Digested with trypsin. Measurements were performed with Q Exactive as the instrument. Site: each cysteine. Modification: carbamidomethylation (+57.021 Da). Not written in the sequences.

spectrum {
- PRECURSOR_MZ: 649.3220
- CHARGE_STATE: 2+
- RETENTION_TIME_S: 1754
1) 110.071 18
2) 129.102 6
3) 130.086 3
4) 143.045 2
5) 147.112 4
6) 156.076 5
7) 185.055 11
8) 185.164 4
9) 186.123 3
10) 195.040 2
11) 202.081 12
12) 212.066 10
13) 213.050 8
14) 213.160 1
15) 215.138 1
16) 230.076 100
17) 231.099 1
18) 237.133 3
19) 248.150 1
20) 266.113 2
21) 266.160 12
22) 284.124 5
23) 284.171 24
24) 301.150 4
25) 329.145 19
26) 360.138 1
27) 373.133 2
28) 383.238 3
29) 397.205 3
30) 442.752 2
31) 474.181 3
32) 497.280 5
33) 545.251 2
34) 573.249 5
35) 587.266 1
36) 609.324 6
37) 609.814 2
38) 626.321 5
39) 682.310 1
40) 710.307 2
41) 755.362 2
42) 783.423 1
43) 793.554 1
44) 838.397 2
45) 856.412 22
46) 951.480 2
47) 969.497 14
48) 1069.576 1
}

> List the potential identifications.
DNVITEENVHK
How sure: confident

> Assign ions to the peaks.
110.07 = imm(H), 129.10 = y1-H2O, 130.09 = y1-NH3, 147.11 = y1, 185.16 = int. VI-CO, 202.08 = a2, 212.07 = b2-H2O, 213.05 = b2-NH3, 213.16 = int. VI, 215.14 = int. IT, 230.08 = b2, 237.13 = int. VH, 266.16 = y2-H2O, 284.17 = y2, 301.15 = a3, 329.15 = b3, 360.14 = int. TEE, 373.13 = int. EEN, 383.24 = y3, 474.18 = int. TEEN, 497.28 = y4, 626.32 = y5, 755.36 = y6, 838.40 = y7-H2O, 856.41 = y7, 951.48 = y8-H2O, 969.50 = y8

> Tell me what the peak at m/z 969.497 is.
m/z 969.497, ion y8, the last 8 residues (ITEENVHK), charge 1+.

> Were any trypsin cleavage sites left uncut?
Zero.